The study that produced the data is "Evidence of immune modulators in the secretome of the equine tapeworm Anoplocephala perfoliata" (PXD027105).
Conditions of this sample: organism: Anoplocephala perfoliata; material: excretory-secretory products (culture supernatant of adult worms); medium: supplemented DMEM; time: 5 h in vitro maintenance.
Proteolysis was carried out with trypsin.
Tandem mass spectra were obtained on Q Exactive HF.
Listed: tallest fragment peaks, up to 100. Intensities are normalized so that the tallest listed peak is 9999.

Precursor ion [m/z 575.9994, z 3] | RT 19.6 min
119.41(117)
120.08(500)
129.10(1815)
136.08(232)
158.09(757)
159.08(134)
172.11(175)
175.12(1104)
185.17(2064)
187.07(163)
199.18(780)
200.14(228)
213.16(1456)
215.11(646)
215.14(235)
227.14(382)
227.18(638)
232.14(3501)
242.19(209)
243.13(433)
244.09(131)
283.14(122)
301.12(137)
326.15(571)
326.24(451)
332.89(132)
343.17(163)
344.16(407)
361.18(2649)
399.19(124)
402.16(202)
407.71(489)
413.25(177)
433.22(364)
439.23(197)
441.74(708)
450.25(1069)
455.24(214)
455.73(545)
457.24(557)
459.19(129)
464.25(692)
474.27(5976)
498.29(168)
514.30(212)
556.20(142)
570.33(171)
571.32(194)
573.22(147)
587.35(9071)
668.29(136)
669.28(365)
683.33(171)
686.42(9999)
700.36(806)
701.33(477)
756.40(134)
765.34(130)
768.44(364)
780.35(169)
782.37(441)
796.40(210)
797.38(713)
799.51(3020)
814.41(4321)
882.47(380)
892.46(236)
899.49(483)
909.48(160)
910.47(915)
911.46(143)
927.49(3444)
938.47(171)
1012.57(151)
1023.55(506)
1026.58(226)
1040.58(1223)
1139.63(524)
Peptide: LKGNTGENLLVLLEGR
Estimated probability: 95%
Other candidates: KLGNTGENLLVLLEGR (prob. 5%)
These differ by one swap of neighbours.
Modifications: none | Calculated mass: 1724.9785 Da | Explained intensity: 85%
Peaks accounted for for the leading candidate: 158.09 y1-NH3, 159.08 TG internal, 175.12 y1, 185.17 LV-CO internal, 187.07 GE internal, 199.18 LL-CO internal, 213.16 LV internal, 215.11 y2-NH3, 215.14 LE-CO internal, 227.18 LL internal, 232.14 y2, 242.19 b2, 243.13 LE internal, 244.09 EN internal, 301.12 GEN internal, 326.24 LLV internal, 343.17 y3-H2O, 344.16 y3-NH3, 361.18 y3, 399.19 b8-NH3 2+, 402.16 NTGE internal, 407.71 b8 2+, 413.25 b4, 455.24 b9-H2O 2+, 455.73 b9-NH3 2+, 457.24 y4-NH3, 464.25 b9 2+, 474.27 y4, 514.30 b5, 570.33 b11 2+, 571.32 b6, 587.35 y5, 683.33 b7-NH3, 686.42 y6, 700.36 b7, 796.40 b8-H2O, 797.38 b8-NH3, 799.51 y7, 814.41 b8, 899.49 a9, 909.48 b9-H2O, 910.47 b9-NH3, 927.49 b9, 1023.55 b10-NH3, 1040.58 b10, 1139.63 b11